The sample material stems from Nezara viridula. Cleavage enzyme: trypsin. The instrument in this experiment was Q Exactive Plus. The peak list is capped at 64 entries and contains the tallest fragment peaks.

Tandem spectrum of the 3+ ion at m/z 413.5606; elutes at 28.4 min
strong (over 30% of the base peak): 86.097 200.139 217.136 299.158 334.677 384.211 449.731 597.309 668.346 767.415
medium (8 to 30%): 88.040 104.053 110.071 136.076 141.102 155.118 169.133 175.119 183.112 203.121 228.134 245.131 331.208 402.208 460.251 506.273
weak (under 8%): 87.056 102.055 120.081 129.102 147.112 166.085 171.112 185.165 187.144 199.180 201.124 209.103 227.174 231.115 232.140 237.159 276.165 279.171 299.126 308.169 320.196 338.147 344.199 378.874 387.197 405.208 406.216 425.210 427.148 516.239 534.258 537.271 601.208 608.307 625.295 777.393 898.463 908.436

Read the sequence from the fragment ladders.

From precursor m/z 413.5606 and charge 3+, the neutral mass comes to 1237.660 Da.

Reading the y ions from the C-terminus, with water plus a proton (19.018) as the start:
y1 175.119: +156.101 = R
y2 232.140: +57.021 = G
y3 331.208: +99.068 = V
y4 460.251: +129.043 = E
y5 597.309: +137.058 = H
y6 668.346: +71.037 = A
y7 767.415: +99.069 = V
y8 898.463: +131.048 = M
Intact peptide (MH+) less the final y ion: 340.20 = a gap that this step does not resolve

These singly charged ions give only part of the sequence: [gap 340.20]MVAHEVGR.

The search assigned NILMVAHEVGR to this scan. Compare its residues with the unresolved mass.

The gap of 340.20 is NIL, calculated 340.211.
Peptide mass: 1237.660 Da (calculated).

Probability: 0.99
Peak assignments: 86.097: imm L/I | 87.056: a1 | 102.055: imm E | 104.053: imm M | 110.071: imm H | 171.112: internal VA | 175.119: y1 | 199.180: internal IL-CO | 200.139: a2 | 203.121: internal MV-CO | 209.103: internal AH | 217.136: internal LM-CO | 227.174: internal IL | 228.134: b2 | 231.115: internal MV | 232.140: y2 | 245.131: internal LM | 299.158: y5(2+) | 308.169: internal VAH | 331.208: y3 | 334.677: y6(2+) | 338.147: internal AHE | 344.199: internal LMV | 384.211: y7(2+) | 449.731: y8(2+) | 460.251: y4 | 506.273: y9(2+) | 597.309: y5 | 668.346: y6 | 767.415: y7 | 898.463: y8